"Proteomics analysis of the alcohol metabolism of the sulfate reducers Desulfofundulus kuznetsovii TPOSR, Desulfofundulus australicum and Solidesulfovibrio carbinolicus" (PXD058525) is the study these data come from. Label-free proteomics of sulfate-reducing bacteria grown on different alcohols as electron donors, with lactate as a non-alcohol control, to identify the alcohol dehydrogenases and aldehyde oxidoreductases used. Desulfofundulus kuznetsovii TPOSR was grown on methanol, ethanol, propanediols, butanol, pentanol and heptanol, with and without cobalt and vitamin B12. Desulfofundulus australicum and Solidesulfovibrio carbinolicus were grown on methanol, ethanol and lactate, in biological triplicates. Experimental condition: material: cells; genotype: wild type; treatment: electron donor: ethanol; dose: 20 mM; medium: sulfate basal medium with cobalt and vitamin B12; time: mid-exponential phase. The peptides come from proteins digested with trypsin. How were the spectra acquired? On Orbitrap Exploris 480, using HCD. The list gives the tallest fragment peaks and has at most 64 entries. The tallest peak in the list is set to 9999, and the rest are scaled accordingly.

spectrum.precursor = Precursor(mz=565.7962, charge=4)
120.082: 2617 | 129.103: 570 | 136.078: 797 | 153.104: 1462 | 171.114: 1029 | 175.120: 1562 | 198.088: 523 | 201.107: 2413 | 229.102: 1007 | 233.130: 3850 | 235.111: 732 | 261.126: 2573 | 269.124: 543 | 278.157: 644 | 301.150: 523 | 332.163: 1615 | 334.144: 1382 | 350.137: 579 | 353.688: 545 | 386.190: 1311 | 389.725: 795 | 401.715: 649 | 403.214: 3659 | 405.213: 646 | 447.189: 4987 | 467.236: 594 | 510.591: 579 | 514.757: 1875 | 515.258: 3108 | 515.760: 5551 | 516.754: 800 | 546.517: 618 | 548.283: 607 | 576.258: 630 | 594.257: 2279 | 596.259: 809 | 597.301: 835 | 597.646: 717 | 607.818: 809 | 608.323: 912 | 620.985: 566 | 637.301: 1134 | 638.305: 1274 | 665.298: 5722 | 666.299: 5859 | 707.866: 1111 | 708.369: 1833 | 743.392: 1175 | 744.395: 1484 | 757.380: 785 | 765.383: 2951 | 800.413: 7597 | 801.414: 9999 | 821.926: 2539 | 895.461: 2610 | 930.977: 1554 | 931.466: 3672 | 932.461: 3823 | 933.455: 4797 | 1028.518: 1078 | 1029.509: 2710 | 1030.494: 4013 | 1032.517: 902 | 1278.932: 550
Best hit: LGGTAAFIDAEHALDVNYARR
Estimated confidence: good, 90%
Close rivals: none
Elemental formula: C99H154N30O31; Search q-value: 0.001
Ion assignments: 120.082 -> Imm-F | 136.078 -> Imm-Y | 153.104 -> b2-H2O | 171.114 -> b2 | 175.120 -> y1 | 389.725 -> y6++ | 510.591 -> y13+++ | 548.283 -> y14+++ | 597.301 -> y15+++ | 607.818 -> y10++ | 608.323 -> y10++ iso1 | 620.985 -> y16+++ | 707.866 -> y12++ | 708.369 -> y12++ iso1 | 765.383 -> y13++ | 821.926 -> y14++ | 895.461 -> y15++ | 930.977 -> y16++ | 1028.518 -> b11-H2O